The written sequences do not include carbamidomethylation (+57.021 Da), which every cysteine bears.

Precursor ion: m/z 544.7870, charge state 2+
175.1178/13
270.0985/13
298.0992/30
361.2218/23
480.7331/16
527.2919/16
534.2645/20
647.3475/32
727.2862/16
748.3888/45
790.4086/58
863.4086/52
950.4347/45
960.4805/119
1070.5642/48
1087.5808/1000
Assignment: KPDTLGSNTR
Probability correct: 99%
Mods: none
Theoretical neutral mass: 1087.5622 Da
Precursor mass error: -2.5 ppm
Matched intensity: 19%
Bonds covered: 6 of 9
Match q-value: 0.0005
Measured neutral mass: 1087.559 Da
What each peak is:
175.1178: y1
480.7331: y9++
534.2645: y5
647.3475: y6
748.3888: y7
863.4086: y8
960.4805: y9

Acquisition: The protease here was trypsin.